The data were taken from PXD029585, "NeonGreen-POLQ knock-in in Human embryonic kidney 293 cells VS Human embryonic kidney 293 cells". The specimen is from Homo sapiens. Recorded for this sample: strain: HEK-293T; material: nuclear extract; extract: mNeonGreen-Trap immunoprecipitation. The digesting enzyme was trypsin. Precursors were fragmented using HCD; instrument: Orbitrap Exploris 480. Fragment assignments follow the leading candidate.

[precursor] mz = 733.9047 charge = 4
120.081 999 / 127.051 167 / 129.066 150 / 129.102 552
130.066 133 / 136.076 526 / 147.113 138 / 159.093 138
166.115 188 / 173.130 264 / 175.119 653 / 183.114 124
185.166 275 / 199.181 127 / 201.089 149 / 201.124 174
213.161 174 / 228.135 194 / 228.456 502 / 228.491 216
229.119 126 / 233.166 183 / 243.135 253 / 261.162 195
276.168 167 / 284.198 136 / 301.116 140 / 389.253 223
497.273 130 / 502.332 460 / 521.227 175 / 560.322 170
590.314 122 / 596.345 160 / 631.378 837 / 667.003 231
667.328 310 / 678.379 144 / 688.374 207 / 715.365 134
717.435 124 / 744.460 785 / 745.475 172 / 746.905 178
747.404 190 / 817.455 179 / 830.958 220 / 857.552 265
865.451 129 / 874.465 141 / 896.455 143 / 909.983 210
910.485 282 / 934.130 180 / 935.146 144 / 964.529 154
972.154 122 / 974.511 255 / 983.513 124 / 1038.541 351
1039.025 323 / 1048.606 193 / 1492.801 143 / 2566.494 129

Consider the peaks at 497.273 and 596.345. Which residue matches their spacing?
The two peaks differ by 99.072; this matches valine (V), residue mass 99.068.

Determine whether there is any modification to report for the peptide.
Modifications to report: none.

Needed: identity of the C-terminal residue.
Arginine (R).

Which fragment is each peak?
  175.12 y1+ +R
  276.17 y2+ +T
  389.25 y3+ +L
  502.33 y4+ +I
  631.38 y5+ +E
  744.46 y6+ +L
  857.55 y7+ +L
  497.27 b5+
  596.35 b6+ +V
  1492.80 b14+
  746.91 b14++
  830.96 b16++ +PA
  874.47 b17++ +S
  909.98 b18++ +A
  974.51 b19++ +E
  1038.54 b20++ +Q
  678.38 b7-NH3+
  865.45 b17-H2O++
  173.13 int LS-CO
  183.11 int LS-H2O
  201.09 int AE
  201.12 int LS
  228.14 int VQ
  243.14 int LE
  120.08 imm(F)
  747.40 b14++ M+1
  910.49 b18++ M+1

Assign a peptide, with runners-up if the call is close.
PDKGVVVQGLSFHQPASAEQLLEILTR
Match confidence: high, 99%

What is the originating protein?
Kinesin-like protein KIF18B (KIF18B, Q86Y91), residues 179 to 205.